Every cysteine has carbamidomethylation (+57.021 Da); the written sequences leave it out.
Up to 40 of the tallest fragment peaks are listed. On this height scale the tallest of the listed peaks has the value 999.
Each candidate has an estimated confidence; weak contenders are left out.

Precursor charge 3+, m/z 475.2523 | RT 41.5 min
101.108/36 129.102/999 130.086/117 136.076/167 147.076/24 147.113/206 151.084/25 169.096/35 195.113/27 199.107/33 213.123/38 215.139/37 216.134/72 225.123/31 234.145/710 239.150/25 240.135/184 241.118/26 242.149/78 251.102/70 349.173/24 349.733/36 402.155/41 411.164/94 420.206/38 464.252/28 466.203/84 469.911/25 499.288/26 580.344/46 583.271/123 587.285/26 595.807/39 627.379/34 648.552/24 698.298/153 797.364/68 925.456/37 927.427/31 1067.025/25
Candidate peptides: {"KEIQKVDYADSK": "99%"}
Chemical formula: C62H102N16O22 | Precursor error: -0.3 ppm | Explained intensity: 80% | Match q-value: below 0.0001 | Protein: Uncharacterized protein (TRIADDRAFT_63996, B3RYX3) | Order taken from the database: K1-Q4
Annotation:
m/z 147.113: y1
m/z 234.145: y2
m/z 349.173: y3
m/z 420.206: y4
m/z 583.271: y5
m/z 698.298: y6
m/z 797.364: y7
m/z 925.456: y8
m/z 499.288: b4
m/z 627.379: b5
m/z 595.807: b10^2
m/z 129.102: y1-18
m/z 130.086: y1-17
m/z 216.134: y2-18
m/z 240.135: b2-18
m/z 241.118: b2-17
m/z 587.285: b10-17^2
m/z 101.108: a1
m/z 242.149: internal IQ
m/z 136.076: Y immonium

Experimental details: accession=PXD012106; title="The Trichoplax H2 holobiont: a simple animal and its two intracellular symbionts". The sample under study is from Trichoplax sp. H2. Experimental condition: material: whole animals. Protein digestion was performed with trypsin. Peptides were fragmented with HCD and the spectra were recorded on Q Exactive.